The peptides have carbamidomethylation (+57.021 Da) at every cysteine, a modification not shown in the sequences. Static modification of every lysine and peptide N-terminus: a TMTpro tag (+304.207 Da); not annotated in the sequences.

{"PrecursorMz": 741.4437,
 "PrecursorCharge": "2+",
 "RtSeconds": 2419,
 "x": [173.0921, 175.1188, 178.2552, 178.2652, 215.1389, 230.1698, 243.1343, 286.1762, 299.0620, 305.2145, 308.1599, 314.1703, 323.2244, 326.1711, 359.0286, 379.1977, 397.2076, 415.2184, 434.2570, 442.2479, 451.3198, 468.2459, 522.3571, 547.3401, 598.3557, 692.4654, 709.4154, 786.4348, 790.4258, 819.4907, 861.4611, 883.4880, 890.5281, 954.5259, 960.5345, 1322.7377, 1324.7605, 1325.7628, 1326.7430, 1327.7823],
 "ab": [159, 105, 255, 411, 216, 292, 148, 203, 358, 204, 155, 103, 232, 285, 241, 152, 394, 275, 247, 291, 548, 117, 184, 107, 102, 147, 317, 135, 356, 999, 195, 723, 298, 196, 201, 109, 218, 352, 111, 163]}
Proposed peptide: EIQDAVAK
Confidence in the match: near certain
Elemental formula: C53[13C]14H114N12[15N]4O20; Mass error: -1.2 ppm; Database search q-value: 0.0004; Source protein: Antigen peptide transporter 2 (Tap2, P36371); Stretches of unproven order: Q3-D4
Assigned peaks:
451.32  y1
790.43  b4
434.26  b1
305.21  intact tag
960.53  b6
861.46  b5
522.36  y2
692.47  y4
547.34  b2

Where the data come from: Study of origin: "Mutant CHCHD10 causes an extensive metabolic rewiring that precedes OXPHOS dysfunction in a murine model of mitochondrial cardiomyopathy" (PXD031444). Organism(s): Mus musculus. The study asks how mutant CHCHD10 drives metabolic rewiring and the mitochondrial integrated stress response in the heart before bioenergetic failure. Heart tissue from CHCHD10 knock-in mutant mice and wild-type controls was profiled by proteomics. Recorded for this sample: material: heart. enzyme=trypsin. Mass spectrometer: Orbitrap Fusion Lumos. Fragmentation method: HCD.